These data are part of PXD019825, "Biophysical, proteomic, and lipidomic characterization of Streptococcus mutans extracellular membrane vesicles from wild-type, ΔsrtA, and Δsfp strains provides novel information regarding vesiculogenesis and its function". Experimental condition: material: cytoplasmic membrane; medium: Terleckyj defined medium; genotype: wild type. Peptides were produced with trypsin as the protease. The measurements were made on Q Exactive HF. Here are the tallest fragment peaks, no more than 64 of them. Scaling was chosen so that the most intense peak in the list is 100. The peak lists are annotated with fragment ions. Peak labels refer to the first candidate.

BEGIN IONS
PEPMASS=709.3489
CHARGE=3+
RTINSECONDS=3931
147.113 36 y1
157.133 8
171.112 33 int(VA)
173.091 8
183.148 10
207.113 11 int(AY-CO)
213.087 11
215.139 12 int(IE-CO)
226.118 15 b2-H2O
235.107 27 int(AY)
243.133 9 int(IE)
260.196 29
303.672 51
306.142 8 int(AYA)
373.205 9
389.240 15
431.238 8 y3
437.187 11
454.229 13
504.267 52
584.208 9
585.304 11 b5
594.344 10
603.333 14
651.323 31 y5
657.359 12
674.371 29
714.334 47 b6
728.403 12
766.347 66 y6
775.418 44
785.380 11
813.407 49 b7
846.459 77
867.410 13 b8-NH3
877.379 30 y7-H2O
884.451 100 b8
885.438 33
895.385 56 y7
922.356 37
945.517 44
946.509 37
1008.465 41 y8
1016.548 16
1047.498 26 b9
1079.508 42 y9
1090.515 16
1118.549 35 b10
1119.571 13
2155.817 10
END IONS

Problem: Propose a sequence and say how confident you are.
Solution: KDNNIEVAYALEN[Deamidated]GYHFK
Match confidence: 99%
Also possible: nothing close

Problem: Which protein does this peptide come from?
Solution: UDP-N-acetylmuramate--L-alanine ligase (murC, Q8DSP4), residues 82 to 99.